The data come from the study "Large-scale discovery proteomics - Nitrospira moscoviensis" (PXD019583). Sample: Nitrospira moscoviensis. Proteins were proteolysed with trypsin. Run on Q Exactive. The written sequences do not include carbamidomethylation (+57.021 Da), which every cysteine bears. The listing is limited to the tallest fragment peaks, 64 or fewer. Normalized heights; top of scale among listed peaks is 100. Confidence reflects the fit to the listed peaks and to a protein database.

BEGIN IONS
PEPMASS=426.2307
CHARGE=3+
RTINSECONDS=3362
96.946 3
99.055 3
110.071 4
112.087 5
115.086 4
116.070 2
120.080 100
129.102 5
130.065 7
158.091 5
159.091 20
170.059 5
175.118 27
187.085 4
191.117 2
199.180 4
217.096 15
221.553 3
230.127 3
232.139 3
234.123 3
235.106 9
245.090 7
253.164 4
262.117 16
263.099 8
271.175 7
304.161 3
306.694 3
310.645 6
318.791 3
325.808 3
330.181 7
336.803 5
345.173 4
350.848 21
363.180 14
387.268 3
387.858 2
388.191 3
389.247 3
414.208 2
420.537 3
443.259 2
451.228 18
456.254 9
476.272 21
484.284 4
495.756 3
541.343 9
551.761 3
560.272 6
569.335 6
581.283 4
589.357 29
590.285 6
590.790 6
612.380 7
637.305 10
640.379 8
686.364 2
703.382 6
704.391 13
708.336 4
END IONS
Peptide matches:
1. LREGIAWFER | confident
Calculated monoisotopic mass: 1275.6724 Da; Intensity explained: 45%; Backbone bonds with an ion: 6 of 9; From protein: uroporphyrinogen-III C-methyltransferase (cobA, A0A0K2GAM7); Organism: Nitrospira moscoviensis; Observed mass: 1275.670 Da; Order not shown by the fragments: L1-G4
Fragment matches: y1 175.118; y2 304.161; y3 451.228; y4 637.305; y5 708.336; b4 456.254; b5 569.335; b6 640.379; y1-NH3 158.091; y4-NH3²⁺ 310.645; b2-NH3 253.164; b3-H2O²⁺ 191.117; a5 541.343; a6 612.380; immonium R-NH3 112.087; immonium F 120.080; immonium W 159.091